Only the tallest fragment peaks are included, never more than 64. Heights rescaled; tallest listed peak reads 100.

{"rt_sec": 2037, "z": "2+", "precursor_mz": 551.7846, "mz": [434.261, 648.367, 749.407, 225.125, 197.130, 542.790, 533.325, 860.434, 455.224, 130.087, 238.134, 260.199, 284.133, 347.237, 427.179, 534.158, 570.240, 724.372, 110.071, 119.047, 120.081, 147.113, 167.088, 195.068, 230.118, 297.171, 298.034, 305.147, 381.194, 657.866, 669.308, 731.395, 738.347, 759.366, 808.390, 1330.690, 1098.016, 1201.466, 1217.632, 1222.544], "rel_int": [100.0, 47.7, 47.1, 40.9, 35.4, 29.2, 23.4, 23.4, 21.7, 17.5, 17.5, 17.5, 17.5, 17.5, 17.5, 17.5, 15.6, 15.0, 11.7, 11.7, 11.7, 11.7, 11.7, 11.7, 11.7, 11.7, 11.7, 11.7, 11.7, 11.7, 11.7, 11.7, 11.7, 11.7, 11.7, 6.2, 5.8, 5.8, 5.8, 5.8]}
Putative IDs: {"[-17.0265]-QLETDVSSLK": "99%"}
Mods: cyclisation to pyroglutamate on the N-terminus; Chemical formula: C47H79N11O19; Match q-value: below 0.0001; Neutral mass: 1101.555 Da
Explained peaks: y(1)-NH3 at 130.09 | y(1) at 147.11 | a(2) at 197.13 | b(2) at 225.13 | y(2) at 260.20 | y(4) at 434.26 | y(5) at 533.33 | precursor-H2O 2+ at 542.79 | b(5) at 570.24 | y(6) at 648.37 | b(6) at 669.31 | y(7)-H2O at 731.40 | y(7) at 749.41 | y(8)-H2O at 860.43

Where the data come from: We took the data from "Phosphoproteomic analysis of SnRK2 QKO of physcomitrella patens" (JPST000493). Experimental condition: organism: Physcomitrella patens. The proteins had been digested by trypsin. Measurements were performed with TripleTOF 5600 as the instrument.